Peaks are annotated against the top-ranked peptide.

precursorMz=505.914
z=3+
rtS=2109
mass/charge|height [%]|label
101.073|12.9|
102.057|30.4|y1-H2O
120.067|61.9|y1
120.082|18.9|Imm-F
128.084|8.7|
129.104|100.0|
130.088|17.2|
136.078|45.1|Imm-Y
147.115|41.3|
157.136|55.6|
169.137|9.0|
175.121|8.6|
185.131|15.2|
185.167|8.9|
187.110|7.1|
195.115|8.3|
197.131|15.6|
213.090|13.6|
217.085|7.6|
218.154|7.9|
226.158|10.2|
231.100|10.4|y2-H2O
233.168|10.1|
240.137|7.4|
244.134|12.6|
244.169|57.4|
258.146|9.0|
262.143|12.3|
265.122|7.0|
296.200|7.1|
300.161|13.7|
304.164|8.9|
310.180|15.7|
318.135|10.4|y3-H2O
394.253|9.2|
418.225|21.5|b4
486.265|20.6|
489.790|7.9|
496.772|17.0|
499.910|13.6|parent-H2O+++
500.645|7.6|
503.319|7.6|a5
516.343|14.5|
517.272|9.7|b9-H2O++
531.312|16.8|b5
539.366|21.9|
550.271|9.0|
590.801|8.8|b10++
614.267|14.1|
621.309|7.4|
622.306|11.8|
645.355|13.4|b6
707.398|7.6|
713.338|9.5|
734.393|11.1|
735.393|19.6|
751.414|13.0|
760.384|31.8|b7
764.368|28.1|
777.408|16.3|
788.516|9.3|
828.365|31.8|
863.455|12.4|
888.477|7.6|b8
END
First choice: RFGGLNDKYESET
Chance of being right: 0.99
Modified residues: none
Formula: C65H98N18O24
Explained intensity: 28%
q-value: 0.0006
Likely co-fragmented peptide: AIDVYEM(+15.99)R (2+), giving y1 175.121, b2 185.131, b3 300.161, y4 614.267, y5 713.338, y6 828.365

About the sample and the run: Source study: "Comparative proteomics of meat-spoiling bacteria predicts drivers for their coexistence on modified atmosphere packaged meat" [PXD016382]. Conditions of this sample: material: bacterial cells; medium: meat simulation medium; time: exponential growth phase. Digestion was done with trypsin. Spectra were recorded on Q Exactive HF-X using HCD fragmentation.